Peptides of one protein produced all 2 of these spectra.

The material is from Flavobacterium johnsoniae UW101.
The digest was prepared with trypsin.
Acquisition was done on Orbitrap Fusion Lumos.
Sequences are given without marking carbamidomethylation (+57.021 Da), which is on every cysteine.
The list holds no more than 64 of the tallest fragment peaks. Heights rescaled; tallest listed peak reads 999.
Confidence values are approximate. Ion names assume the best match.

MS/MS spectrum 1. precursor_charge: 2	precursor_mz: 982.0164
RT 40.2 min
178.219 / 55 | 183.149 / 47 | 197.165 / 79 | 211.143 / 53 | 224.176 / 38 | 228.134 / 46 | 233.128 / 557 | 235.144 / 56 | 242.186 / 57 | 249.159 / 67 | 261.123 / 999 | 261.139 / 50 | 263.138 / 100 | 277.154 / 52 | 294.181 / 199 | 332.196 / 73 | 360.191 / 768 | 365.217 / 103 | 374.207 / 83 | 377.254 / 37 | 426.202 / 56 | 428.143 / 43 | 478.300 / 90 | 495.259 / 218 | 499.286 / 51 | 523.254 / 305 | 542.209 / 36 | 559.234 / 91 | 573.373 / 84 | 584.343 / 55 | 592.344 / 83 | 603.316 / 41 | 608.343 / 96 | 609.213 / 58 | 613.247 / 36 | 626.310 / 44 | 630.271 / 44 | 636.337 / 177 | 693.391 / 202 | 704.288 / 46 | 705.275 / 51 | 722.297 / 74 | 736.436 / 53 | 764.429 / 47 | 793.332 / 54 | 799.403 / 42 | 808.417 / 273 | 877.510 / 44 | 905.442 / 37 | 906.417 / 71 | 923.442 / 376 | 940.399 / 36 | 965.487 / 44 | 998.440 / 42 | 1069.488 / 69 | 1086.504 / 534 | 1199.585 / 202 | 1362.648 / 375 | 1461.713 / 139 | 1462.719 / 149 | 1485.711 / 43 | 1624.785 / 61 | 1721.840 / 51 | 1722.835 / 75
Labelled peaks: y2 +FK 294.181, y3 +A 365.217, y4 +L 478.300, y5 +N 592.344, y6 +T 693.391, y7 +D 808.417, y8 +N[Deamidated] 923.442, y9 +Y 1086.504, y10 +I 1199.585, y11 +Y 1362.648, y12 +V 1461.713, y13 +Y 1624.785, y14 +P 1721.840, b2 +KL 242.186, b6 764.429, b7 +I 877.510, b12 1485.711, y2-NH3 277.154, y8-H2O 905.442, y8-NH3 906.417, y9-NH3 1069.488, b2-H2O 224.176, b5-NH3 584.343, a6 736.436, internal LAF 332.196, internal PYV 360.191, internal LPY 374.207, internal YVY 426.202, internal PYVY 523.254, internal PYVYI 636.337, internal PYVYIY 799.403, y12 isotope 1462.719, y14 isotope 1722.835
Call: KLPYVYIYN[Deamidated]DTNLAFK
Confidence: confident

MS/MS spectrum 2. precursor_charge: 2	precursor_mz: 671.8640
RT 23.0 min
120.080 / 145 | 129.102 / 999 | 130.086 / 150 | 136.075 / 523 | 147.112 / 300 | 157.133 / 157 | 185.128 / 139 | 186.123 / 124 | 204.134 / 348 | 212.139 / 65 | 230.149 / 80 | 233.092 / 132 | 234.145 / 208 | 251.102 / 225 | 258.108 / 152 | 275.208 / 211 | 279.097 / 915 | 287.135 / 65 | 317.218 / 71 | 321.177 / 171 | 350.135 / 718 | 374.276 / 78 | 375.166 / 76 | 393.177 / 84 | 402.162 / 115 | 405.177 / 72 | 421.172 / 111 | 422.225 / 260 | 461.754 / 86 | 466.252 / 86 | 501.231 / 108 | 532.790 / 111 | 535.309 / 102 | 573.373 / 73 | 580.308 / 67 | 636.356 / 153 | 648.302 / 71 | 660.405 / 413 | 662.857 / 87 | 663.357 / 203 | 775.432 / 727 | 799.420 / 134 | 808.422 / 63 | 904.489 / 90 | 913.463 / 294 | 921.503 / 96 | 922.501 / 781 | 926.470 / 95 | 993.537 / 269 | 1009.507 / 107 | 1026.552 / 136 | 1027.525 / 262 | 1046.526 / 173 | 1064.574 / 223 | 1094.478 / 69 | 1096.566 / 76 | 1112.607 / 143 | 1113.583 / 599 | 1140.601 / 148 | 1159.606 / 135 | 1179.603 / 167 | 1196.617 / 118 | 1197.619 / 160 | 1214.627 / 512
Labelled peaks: y1 +K 147.112, y2 +S 234.145, y3 +S 321.177, y4 +T 422.225, y5 +I 535.309, y6 +T 636.356, y7 +Y 799.420, y8 +N 913.463, y9 +L 1026.552, y10 +S 1113.583, y11 +T 1214.627, b2 +KT 230.149, b7 808.422, b8 +I 921.503, b11 +TSS 1196.617, y1-H2O 129.102, y1-NH3 130.086, b2-H2O 212.139, precursor-H2O^2+ 662.857, precursor-NH3^2+ 663.357, imm Y 136.075, b11 isotope 1197.619
Call: KTSLNYTITSSK
Confidence: confident

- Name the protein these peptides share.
  Hypothetical lipoprotein (Fjoh_1393, A5FK44).

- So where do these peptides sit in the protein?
  KTSLNYTITSSK (58-69), KLPYVYIYNDTNLAFK (382-397).

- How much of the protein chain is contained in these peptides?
  6%, that is 28 of 456 residues.